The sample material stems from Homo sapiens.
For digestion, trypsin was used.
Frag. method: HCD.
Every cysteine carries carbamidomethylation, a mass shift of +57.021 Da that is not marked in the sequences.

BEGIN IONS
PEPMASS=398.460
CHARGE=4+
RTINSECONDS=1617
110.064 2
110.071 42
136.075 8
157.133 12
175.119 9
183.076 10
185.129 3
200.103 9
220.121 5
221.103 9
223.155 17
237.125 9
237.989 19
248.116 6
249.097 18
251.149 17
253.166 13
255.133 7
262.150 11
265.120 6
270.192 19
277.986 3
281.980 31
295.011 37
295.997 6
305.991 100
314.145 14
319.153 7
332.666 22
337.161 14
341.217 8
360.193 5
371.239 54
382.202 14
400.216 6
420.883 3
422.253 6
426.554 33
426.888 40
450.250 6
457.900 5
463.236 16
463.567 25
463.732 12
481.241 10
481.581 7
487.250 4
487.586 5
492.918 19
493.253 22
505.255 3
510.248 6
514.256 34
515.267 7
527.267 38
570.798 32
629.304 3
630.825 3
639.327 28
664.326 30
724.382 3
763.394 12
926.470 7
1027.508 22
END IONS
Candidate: LAQHITYVHQHSR selected as M+1
Probability: 0.80
Other contenders: LAQ[Deamidated]HITYVHQHSR [0.10]
Protein match: DNA replication licensing factor MCM7 (MCM7, P33993)
Measured neutral mass: 1589.811 Da (M+1 peak)
What each peak is, assuming the first: y1 (175.119) | y2 (262.150) | y4 (527.267) | y5 (664.326) | y5^2 (332.666) | y6 (763.394) | y6^2 (382.202) | y6^3 (255.133) | y7^2 (463.732) | y8 (1027.508) | y8^2 (514.256) | y9^2 (570.798) | y10^2 (639.327) | y10^3 (426.554) | y12^3 (492.918) | b2 (185.129) | y8-18^2 (505.255) | a2 (157.133) | int AQ (200.103) | int HI-28 (223.155) | int HI (251.149) | int TY (265.120) | int AQH (337.161) | H immonium (110.071) | Y immonium (136.075) | y10^3 isotope (426.888) | y12^3 isotope (493.253)